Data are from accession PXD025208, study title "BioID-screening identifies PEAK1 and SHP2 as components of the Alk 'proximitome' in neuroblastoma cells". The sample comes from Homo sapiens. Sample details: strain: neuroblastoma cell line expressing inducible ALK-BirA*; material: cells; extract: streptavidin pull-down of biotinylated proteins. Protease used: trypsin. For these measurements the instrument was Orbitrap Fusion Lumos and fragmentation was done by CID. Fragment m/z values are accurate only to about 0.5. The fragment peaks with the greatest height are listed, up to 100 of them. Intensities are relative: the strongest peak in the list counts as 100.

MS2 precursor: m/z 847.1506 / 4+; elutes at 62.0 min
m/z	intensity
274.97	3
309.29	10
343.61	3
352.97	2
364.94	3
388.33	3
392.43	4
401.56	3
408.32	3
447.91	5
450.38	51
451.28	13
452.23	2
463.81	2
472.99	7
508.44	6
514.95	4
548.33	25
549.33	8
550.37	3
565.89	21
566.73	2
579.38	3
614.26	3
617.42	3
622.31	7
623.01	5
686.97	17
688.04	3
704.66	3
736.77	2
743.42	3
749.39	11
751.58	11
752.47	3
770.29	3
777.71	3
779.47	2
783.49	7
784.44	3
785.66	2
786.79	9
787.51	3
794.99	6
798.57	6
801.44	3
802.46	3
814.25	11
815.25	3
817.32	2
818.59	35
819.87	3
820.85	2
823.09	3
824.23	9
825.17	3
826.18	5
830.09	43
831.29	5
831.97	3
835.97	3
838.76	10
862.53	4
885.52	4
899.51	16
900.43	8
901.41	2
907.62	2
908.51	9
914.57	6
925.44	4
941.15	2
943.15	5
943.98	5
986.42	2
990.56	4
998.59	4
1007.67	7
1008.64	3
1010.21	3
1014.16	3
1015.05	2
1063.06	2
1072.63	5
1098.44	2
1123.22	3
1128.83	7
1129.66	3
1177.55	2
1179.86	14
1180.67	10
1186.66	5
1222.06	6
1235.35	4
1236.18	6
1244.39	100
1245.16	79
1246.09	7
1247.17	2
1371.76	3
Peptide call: (tmtpro)-TAHNSEADLEESFNEHELEPSS(ph)PK(tmtpro) 90% / (tmtpro)-TAHNSEADLEESFNEHELEPS(ph)SPK(tmtpro) 10%
The doubt is over which residue is modified.
PTMs: a TMTpro tag on the N-terminus, phosphorylation on S22 and a TMTpro tag on K24
Theoretical neutral mass: 3384.5644 Da
Mass error: +2.6 ppm
Share of listed intensity explained: 43%
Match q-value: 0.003
Protein match: PHD finger protein 6 (PHF6, Q8IWS0)
Location: 134-157
Species: Homo sapiens
Observed mass: 3384.573 Da
Assigned peaks under the best match:
y3-H3PO4++	309.29
y5++	450.38
y2	548.33
y2 isotope	549.33
b8++	565.89
b3	614.26
y3-H3PO4	617.42
b10++	686.97
b17+++	749.39
b11++	751.58
b18+++ or b12-NH3++	786.79
y5-H3PO4	801.44
y4	802.46
b19+++	830.09
y5 or y12++	899.51
b18++	1179.86
b19++	1244.39